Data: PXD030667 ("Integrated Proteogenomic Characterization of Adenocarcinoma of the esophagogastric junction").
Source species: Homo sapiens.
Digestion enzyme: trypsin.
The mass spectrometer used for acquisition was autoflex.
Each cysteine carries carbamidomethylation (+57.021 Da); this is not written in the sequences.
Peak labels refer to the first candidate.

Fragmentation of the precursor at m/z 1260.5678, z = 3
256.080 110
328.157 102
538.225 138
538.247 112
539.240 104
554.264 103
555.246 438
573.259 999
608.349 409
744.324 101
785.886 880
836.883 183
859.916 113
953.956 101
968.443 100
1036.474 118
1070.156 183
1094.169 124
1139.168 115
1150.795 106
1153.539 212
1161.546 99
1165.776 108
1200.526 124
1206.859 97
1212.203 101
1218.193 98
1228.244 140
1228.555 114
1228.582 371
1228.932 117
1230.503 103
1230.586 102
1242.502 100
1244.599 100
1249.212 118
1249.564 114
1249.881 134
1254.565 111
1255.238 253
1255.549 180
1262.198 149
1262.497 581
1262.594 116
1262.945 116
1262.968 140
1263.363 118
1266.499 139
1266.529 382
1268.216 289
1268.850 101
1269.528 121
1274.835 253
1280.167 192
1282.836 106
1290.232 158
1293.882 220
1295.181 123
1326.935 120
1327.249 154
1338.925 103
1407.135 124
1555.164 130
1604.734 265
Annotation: y6 at 608.349; y11(2+) at 554.264; y16(2+) at 785.886; y23(2+) at 1153.539; y28(2+) at 1407.135; b7 at 573.259; b7-H2O at 555.246; b12-H3PO4 at 1036.474; parent-H2O(3+) at 1254.565
Peptide call: AGQGTSAPPEAS(ph)PTAAPESSTSFPPAPTSGMSHPPPAAR
Confidence in the match: low
Also possible: AGQGTSAPPEASPT(ph)AAPESSTSFPPAPTSGMSHPPPAAR [very low]
Positional isomers that this scan does not fully resolve.
Neutral mass: 3778.682 Da